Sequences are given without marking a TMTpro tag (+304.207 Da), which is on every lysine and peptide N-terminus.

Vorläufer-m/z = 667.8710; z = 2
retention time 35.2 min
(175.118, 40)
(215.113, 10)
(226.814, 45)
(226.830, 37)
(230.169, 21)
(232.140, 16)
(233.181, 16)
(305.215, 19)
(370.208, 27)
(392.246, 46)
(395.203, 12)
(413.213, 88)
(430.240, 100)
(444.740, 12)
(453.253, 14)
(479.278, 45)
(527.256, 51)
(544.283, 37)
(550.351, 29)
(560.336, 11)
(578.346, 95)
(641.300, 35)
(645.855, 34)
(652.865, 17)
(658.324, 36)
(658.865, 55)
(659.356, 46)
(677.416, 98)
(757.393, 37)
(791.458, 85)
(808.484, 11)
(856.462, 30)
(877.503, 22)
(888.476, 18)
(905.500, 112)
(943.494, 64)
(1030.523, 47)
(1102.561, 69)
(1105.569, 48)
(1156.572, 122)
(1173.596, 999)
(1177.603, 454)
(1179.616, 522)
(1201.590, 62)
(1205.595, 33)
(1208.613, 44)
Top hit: SSVVNNPTGR
Certainty: firm, 99%
Elemental formula: C49[13C]7H96N16[15N]2O19
Calculated mass: 1333.7275 Da
Mass error: -0.0 ppm
Share of listed intensity explained: 32%
Cleavages seen: 8 of 9
Peak annotations: 175.118 -> y1, 215.113 -> y2-NH3, 232.140 -> y2, 305.215 -> cleaved tag, 392.246 -> b1, 413.213 -> y4-NH3, 430.240 -> y4, 479.278 -> b2, 527.256 -> y5-NH3, 544.283 -> y5, 550.351 -> a3, 560.336 -> b3-H2O, 578.346 -> b3, 641.300 -> y6-NH3, 658.324 -> y6, 658.865 -> precursor-H2O²⁺, 659.356 -> precursor-NH3²⁺, 677.416 -> b4, 757.393 -> y7, 791.458 -> b5, 856.462 -> y8, 877.503 -> a6, 888.476 -> b6-NH3, 905.500 -> b6, 943.494 -> y9

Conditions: Digestion: trypsin. Measured on Orbitrap Fusion Lumos.